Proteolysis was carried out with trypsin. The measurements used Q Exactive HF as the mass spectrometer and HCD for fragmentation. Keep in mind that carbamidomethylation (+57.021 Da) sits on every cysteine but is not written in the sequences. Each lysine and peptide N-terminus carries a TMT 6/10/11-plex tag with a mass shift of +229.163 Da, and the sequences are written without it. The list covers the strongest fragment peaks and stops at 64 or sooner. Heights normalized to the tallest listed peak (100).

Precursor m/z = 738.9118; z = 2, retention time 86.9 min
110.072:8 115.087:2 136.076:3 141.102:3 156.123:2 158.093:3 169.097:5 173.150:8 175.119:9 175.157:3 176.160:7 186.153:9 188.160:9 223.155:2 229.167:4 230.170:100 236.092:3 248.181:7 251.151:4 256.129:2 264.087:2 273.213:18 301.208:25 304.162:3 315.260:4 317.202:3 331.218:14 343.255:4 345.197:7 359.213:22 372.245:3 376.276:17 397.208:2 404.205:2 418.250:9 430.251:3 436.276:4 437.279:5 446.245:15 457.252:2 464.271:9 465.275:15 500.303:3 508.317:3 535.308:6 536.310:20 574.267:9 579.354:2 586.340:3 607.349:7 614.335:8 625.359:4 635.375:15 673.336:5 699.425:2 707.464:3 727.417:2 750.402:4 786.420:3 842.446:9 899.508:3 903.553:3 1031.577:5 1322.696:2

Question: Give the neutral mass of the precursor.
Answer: 1475.809 Da; that is (m/z − 1.00728) times 2.

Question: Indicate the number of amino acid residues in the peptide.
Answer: The peptide is 9 residues long.

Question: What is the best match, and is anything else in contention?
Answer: {"ESPAIDVCK": 0.99}

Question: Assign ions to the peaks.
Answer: tag ion 230.170; internal SPA 256.129; a1 331.218; b1 359.213; y1 376.276; internal PAID 397.208; a2 418.250; b2 446.245; y2 536.310; a4 586.340; b4 614.335; y3 635.375; a5 699.425; b5 727.417; y4 750.402; b6 842.446; y7 1031.577

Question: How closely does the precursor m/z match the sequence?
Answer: Error in ppm: +2.1 (calculated m/z 738.9103).

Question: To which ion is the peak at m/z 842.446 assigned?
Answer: Identity of m/z 842.446: b6 - the first 6 residues (ESPAID), charge 1+.